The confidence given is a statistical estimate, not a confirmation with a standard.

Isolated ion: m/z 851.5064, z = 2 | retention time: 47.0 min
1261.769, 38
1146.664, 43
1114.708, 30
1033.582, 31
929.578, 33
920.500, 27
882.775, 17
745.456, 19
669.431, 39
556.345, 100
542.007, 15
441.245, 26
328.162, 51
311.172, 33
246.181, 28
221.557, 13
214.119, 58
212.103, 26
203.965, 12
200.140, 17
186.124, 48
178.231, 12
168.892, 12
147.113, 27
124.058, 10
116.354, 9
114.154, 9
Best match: NVNIFK[+57.0215]FIIPNVVK, probability 90%
Calculated mass: 1700.9978 Da; Bonds covered: 10 of 13; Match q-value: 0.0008; Precursor neutral mass: 1700.998 Da
Fragment matches: 556.345 y5+, 214.119 b2+, 328.162 b3+, 186.124 a2+, 1146.664 b9+, 669.431 y6+, 1261.769 y10+, 311.172 internal PNV, 929.578 y8+, 1033.582 b8+, 1114.708 y9+, 246.181 y2+, 920.500 b7+, 147.113 y1+, 441.245 b4+, 212.103 internal PN

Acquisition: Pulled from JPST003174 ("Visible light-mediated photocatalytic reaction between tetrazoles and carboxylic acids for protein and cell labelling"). Sample conditions: material: aldolase protein. Proteolytic enzyme: trypsin. Precursor fragmentation: HCD.